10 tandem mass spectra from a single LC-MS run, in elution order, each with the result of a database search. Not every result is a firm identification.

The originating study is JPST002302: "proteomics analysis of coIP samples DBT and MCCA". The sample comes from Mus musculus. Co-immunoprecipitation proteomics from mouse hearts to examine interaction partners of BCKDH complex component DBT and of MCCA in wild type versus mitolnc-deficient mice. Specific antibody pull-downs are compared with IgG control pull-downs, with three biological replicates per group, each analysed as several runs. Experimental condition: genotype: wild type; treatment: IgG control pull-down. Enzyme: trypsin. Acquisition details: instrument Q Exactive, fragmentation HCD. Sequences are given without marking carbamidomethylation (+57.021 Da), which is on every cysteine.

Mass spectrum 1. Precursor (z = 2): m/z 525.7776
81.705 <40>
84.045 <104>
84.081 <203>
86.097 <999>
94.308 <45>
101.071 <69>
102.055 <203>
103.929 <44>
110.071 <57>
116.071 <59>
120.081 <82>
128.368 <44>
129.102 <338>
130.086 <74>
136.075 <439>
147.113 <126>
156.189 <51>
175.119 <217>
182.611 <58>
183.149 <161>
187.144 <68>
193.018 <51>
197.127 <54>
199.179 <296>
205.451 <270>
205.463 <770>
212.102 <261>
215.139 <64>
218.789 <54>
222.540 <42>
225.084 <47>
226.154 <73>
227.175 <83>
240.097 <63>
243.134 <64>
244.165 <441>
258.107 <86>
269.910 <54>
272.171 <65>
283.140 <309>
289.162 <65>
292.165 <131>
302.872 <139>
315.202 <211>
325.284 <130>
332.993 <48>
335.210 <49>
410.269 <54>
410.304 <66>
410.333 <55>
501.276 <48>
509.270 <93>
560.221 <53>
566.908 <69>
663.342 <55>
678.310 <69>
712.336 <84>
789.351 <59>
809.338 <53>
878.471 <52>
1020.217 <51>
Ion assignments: none
Best candidate: no confident match

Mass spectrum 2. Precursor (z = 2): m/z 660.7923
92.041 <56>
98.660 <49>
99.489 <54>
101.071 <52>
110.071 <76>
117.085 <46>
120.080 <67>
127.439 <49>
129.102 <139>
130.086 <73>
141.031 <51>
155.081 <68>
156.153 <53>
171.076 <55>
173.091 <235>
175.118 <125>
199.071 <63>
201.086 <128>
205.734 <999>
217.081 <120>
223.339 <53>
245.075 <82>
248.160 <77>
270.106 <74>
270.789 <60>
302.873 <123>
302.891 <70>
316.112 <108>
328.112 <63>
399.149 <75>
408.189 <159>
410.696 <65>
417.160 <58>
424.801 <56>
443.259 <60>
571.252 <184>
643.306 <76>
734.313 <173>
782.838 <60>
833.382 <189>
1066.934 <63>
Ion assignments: none
Best candidate: unidentified

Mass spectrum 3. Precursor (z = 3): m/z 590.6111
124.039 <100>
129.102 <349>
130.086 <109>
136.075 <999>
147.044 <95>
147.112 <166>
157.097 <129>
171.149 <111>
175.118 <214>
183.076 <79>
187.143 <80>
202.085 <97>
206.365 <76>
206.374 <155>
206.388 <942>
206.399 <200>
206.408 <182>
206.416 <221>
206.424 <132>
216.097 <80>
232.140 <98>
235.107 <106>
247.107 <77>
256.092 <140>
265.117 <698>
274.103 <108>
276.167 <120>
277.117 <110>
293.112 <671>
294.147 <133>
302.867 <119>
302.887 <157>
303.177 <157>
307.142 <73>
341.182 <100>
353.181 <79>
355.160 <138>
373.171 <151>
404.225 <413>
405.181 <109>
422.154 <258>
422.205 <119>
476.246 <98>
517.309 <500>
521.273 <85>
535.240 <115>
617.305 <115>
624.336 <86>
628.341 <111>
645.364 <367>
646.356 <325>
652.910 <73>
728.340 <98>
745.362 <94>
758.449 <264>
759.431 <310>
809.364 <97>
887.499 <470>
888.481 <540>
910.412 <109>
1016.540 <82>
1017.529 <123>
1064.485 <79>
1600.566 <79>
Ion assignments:
147.112 → y1 +K
294.147 → y2 +M(ox)
422.205 → y3 +Q
521.273 → y4 +V
809.364 → y6 +QC
405.181 → y6^2
910.412 → y7 +T
157.097 → b2 +VG
373.171 → b4 +DT
130.086 → y1-17
277.117 → y2-17
617.305 → y5-64
745.362 → y6-64
1064.485 → y9-64
355.160 → b4-18
624.336 → b7-18
129.102 → a2
Best candidate: VGDTVLGM(ox)ATQCVQM(ox)K
Confidence in the match: 90%
Chemical formula: C71H124N20O26S3; Bonds covered: 8 of 15

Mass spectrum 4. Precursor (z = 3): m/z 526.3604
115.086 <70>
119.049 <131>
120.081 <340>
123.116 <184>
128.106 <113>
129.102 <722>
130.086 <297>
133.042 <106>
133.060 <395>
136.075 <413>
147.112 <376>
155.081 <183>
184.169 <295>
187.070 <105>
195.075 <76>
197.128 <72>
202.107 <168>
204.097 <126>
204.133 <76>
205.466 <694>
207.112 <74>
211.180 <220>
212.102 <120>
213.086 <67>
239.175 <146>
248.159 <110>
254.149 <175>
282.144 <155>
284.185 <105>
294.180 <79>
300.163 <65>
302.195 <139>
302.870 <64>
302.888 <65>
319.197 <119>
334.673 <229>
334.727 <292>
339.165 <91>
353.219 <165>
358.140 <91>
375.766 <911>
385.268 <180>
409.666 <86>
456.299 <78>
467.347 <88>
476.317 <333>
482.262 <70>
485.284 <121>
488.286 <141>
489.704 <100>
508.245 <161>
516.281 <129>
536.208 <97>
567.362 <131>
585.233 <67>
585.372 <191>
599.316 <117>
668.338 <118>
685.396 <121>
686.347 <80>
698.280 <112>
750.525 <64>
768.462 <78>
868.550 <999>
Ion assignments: none
Best candidate: no reliable match

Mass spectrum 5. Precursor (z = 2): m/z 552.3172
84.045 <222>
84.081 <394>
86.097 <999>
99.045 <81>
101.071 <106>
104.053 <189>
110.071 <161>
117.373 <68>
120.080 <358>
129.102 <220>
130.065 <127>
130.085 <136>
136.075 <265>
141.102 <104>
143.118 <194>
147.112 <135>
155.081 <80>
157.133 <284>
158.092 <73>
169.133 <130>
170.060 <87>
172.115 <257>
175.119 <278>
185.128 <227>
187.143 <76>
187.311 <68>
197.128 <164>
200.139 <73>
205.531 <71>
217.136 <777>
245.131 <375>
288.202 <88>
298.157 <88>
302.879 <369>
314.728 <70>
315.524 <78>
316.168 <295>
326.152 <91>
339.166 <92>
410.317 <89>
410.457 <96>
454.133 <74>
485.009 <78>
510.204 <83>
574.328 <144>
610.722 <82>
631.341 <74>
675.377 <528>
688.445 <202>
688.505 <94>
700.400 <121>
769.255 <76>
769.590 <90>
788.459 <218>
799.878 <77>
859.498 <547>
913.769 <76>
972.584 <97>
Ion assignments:
175.119 → y1 +R
288.202 → y2 +L
574.328 → y5 +ANT
675.377 → y6 +T
788.459 → y7 +I
859.498 → y8 +A
972.584 → y9 +L
245.131 → b2 +ML
316.168 → b3 +A
158.092 → y1-17
298.157 → b3-18
217.136 → a2
157.133 → internal LA-28
185.128 → internal LA
86.097 → imm(L/I)
104.053 → imm(M)
Best candidate: MLAITANTLR
Confidence in the match: 99%
Chemical formula: C47H86N14O14S; Bonds covered: 7 of 9

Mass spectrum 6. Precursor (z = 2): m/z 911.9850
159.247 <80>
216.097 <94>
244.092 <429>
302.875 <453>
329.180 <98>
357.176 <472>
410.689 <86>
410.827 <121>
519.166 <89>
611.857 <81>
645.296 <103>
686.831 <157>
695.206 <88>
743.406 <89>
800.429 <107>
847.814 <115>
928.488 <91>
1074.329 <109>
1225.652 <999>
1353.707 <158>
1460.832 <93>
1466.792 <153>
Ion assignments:
743.406 → y6
800.429 → y7 +G
928.488 → y8 +Q
1225.652 → y11 +PSL
1353.707 → y12 +Q
1466.792 → y13 +L
244.092 → b2 +NE
357.176 → b3 +I
216.097 → a2
329.180 → a3
Best candidate: NEILQPSLQGPQTELR
Confidence in the match: 90%
Chemical formula: C78H131N23O27; Bonds covered: 7 of 15

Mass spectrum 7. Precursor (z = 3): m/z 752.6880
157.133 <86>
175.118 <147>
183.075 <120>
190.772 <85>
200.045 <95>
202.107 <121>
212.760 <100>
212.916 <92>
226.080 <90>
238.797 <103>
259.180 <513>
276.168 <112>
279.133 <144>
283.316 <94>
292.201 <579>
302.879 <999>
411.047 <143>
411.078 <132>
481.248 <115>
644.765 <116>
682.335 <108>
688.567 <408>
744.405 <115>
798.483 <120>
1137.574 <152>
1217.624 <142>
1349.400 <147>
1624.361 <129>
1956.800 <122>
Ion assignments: none
Best candidate: not identified

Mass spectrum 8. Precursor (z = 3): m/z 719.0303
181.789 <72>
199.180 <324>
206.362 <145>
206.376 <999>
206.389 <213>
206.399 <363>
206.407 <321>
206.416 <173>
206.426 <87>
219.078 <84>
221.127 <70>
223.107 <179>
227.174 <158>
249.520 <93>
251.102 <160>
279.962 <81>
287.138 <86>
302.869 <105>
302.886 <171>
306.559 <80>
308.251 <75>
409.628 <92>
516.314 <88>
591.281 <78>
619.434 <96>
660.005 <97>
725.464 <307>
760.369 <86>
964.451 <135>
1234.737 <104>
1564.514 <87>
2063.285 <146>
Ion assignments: none
Best candidate: not identified

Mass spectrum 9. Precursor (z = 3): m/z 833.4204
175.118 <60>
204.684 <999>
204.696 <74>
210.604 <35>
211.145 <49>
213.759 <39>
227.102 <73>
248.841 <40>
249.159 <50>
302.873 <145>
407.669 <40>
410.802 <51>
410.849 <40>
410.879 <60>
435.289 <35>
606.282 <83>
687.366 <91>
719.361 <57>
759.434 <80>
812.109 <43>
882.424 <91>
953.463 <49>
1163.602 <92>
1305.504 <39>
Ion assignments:
175.118 → y1 +R
606.282 → y5
719.361 → y6 +L
882.424 → y7 +Y
953.463 → y8 +A
1163.602 → y10 +PL
249.159 → a2
Best candidate: YILSDSSPVPEFPLAYLTSENR
Confidence in the match: 90%
Chemical formula: C114H172N26O37; Bonds covered: 6 of 21

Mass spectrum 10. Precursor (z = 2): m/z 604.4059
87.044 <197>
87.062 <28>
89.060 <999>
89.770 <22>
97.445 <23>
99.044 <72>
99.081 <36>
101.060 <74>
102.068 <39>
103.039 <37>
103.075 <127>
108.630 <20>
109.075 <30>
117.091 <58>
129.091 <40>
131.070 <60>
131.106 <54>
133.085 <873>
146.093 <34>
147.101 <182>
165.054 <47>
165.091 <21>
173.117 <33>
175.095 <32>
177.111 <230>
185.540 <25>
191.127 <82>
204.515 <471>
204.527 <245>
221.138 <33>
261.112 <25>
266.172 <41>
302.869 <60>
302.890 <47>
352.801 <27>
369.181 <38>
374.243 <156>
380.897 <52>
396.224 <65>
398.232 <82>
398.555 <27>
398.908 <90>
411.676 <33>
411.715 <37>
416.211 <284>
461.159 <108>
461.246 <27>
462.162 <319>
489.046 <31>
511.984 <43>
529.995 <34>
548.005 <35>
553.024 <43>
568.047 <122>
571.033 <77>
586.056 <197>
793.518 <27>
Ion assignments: none
Best candidate: unassigned